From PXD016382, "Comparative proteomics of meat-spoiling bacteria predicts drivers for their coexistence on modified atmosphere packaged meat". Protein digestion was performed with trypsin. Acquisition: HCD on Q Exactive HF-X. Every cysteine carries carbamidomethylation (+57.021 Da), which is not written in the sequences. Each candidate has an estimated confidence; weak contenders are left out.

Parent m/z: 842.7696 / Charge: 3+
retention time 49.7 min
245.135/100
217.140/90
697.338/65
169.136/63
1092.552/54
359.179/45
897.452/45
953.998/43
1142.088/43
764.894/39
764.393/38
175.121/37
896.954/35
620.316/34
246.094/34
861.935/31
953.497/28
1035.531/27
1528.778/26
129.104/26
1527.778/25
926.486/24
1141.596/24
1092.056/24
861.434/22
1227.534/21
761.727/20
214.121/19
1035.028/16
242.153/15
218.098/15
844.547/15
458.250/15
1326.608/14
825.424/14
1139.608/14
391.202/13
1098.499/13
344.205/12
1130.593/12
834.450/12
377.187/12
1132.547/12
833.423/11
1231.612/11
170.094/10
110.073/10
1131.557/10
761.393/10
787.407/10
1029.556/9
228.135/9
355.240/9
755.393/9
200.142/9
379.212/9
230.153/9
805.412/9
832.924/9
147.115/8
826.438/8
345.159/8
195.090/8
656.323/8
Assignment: LMVNYLAGHPYQNVTKPFYDR [secure]
PTMs: none | Chemical formula: C117H172N30O31S | Calculated monoisotopic mass: 2525.2525 Da | Mass error: +13.6 ppm | Explained intensity: 70% | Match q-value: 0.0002 | Source protein: asparagine synthase (glutamine-hydrolyzing) (asnB, A0AAW9JPU1) | Protein positions: 439-459 | Species: Carnobacterium maltaromaticum | Neutral mass: 2525.287 Da
What each peak is:
245.135	b2
217.140	a2
697.338	y5
1092.552	y18 2+ isotope
897.452	y15 2+ isotope
953.998	y16 2+ isotope
1142.088	y19 2+ isotope
764.894	y12 2+ isotope
764.393	y12 2+
175.121	y1
896.954	y15 2+
861.935	y14 2+ isotope
953.497	y16 2+
1035.531	y17 2+ isotope
1528.778	y12 isotope
1527.778	y12
926.486	y7
1141.596	y19 2+
1092.056	y18 2+
861.434	y14 2+
761.727	y19 3+ isotope
214.121	internal-VN
1035.028	y17 2+
242.153	internal-LAG
458.250	b4
1139.608	y9
391.202	internal-NYL
344.205	b3
377.187	internal-VNY
833.423	y13 2+ isotope
110.073	H immonium
761.393	y19 3+
755.393	y12-H2O 2+
379.212	internal-LAGH
230.153	internal-TK
832.924	y13 2+
195.090	internal-GH